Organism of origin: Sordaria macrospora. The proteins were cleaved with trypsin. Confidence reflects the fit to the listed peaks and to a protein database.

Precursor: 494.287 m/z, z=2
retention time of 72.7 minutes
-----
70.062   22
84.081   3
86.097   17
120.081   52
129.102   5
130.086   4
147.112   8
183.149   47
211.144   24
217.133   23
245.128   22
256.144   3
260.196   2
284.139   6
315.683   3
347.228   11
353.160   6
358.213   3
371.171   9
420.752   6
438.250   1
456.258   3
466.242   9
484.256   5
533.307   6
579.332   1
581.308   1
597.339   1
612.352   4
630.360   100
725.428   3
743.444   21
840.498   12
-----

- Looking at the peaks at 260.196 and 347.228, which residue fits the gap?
  The gap equals 87.032 and corresponds to serine (S), which has a residue mass of 87.032.

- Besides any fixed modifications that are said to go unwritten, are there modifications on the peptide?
  None to report.

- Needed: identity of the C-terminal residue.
  It is lysine (K).

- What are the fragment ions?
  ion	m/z
y1 +K	147.112
y2 +I	260.196
y3 +S	347.228
y4 +W	533.307
y5 +P	630.360
y5^2	315.683
y6 +L	743.444
y7 +P	840.498
y7^2	420.752
b2 +FP	245.128
b3 +L	358.213
y1-H2O	129.102
y1-NH3	130.086
y5-H2O	612.352
y6-H2O	725.428
a2	217.133
internal-PL-CO	183.149
internal-PL	211.144
internal-PW-CO	256.144
internal-PW	284.139
internal-PWS-H2O	353.160
internal-PWS	371.171
internal-LPWS	484.256
internal-PLPWS	581.308
Imm-K-NH3	84.081
Imm-L/I	86.097
Imm-F	120.081

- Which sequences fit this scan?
  FPLPWSIK, very high, 99%